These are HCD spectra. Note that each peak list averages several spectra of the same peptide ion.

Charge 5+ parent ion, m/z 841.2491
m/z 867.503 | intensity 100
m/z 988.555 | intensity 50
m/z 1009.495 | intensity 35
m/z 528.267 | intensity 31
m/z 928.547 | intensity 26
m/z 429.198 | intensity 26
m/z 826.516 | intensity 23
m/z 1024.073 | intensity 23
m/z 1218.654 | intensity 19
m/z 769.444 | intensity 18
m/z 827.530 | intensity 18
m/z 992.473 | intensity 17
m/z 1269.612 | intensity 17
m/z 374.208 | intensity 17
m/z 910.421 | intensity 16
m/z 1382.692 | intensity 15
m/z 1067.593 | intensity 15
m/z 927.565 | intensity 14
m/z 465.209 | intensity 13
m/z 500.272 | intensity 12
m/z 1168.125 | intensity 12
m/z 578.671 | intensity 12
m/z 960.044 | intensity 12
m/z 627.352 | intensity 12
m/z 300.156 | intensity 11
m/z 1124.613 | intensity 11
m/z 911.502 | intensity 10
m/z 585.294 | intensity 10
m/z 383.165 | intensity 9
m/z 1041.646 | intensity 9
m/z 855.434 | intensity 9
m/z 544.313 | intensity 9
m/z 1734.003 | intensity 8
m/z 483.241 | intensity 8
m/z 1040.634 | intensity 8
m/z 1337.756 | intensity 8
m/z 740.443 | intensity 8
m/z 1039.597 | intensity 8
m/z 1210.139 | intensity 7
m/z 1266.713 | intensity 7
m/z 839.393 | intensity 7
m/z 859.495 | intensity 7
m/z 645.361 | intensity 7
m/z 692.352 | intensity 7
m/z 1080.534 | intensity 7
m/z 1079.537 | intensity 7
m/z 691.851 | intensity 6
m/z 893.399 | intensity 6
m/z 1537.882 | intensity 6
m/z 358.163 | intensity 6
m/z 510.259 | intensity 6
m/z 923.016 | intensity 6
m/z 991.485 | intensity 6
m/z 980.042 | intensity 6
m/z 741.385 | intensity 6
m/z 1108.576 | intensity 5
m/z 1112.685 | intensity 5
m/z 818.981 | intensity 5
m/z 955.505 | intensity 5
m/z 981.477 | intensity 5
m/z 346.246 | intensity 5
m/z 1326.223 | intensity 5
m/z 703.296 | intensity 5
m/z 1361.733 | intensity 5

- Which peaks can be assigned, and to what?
  y3 at 346.246 | y8 at 911.502 | y9 at 1039.597 | y11 at 1266.713 | y12 at 1337.756 | y14 at 1537.882 | y14^2 at 769.444 | y15^2 at 818.981 | y16 at 1734.003 | y16^2 at 867.503 | y16^3 at 578.671 | y18^2 at 960.044 | y19^2 at 988.555 | y20^2 at 1024.073 | y21^2 at 1067.593 | y22^2 at 1124.613 | y23^2 at 1168.125 | y24^2 at 1218.654 | b3 at 300.156 | b4 at 429.198 | b5 at 528.267 | b6 at 585.294 | b9 at 910.421 | b10 at 1009.495 | b12 at 1269.612 | b13 at 1382.692 | y17-17^2 at 923.016 | y19-17^2 at 980.042 | y24-17^2 at 1210.139 | b5-18 at 510.259 | b9-17 at 893.399 | b10-18 at 991.485 | b10-17 at 992.473 | a5 at 500.272 | int. EEV at 358.163 | int. PYI at 374.208 | int. GPNN at 383.165 | int. PYIVA at 544.313 | int. PYIVAT at 645.361

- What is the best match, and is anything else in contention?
  * GIEEVGPNNVPYIVATITSNSAGGQPVSLANLKAMYSIAKK (high, 99%)

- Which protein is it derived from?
  Tryptophanase (tnaA, P0A853), residues 179 to 219.

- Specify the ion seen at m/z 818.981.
  At m/z 818.981 the ion is y15^2, which denotes the last 15 residues (VSLANLKAMYSIAKK), charge 2+.